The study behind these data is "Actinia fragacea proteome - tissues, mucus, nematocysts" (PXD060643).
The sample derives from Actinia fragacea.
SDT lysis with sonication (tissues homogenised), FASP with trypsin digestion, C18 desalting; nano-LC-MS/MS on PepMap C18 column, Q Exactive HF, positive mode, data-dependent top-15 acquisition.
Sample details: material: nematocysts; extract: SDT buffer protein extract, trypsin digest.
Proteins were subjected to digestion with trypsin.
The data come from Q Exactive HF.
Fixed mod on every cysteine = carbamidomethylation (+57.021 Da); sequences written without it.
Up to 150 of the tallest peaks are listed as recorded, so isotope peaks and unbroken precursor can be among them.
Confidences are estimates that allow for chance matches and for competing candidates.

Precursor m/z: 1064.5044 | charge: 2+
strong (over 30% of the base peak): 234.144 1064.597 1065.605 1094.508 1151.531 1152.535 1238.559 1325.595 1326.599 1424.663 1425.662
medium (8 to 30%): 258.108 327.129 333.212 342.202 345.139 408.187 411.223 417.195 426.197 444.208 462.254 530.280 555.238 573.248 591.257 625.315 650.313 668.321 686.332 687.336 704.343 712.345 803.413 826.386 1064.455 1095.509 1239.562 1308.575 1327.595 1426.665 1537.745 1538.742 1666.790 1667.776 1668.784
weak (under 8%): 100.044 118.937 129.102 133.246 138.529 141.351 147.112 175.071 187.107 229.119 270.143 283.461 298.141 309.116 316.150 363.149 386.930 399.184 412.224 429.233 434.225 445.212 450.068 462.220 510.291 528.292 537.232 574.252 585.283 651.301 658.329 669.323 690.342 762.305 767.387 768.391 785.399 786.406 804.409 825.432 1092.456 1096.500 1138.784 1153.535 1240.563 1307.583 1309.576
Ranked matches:
1) SSTSVELVSSGPGNNSYEVSK	99%
Mods: none
Elemental formula: C88H142N24O37
Precursor mass error: -1.2 ppm
Bonds covered: 16 of 20
Source protein: GRIP and coiled-coil domain-containing protein 2-like (LOC116301995, A0A6P8IJG5)
Measured neutral mass: 2126.994 Da
Fragment matches:
- y_1-H2O, 129.102
- y_1, 147.112
- b_2, 175.071
- internal SV, 187.107
- internal VE, 229.119
- y_2, 234.144
- b_3-H2O, 258.108
- internal SVE-H2O, 298.141
- internal SVE, 316.150
- y_3, 333.212
- internal VEL, 342.202
- b_4-H2O, 345.139
- b_4, 363.149
- internal TSVE, 417.195
- internal SVEL, 429.233
- a_5, 434.225
- b_5-H2O, 444.208
- b_5-H2O isotope, 445.212
- b_5, 462.220
- y_4, 462.254
- b_6-H2O, 573.248
- b_6-H2O isotope, 574.252
- b_6, 591.257
- y_5, 625.315
- b_7-H2O, 686.332
- b_7-H2O isotope, 687.336
- b_7, 704.343
- y_6, 712.345
- b_8-H2O, 785.399
- b_8, 803.413
- b_8 isotope, 804.409
- y_7, 826.386
- y_10, 1094.508
- y_10 isotope, 1095.509
- y_11, 1151.531
- y_11 isotope, 1152.535
- y_11 2nd isotope, 1153.535
- y_12, 1238.559
- y_12 isotope, 1239.562
- y_12 2nd isotope, 1240.563
- y_13-H2O, 1307.583
- y_13-NH3, 1308.575
- y_13-NH3 isotope, 1309.576
- y_13, 1325.595
- y_13 isotope, 1326.599
- y_13 2nd isotope, 1327.595
- y_14, 1424.663
- y_14 isotope, 1425.662
- y_14 2nd isotope, 1426.665
- y_15, 1537.745
- y_15 isotope, 1538.742
- y_16, 1666.790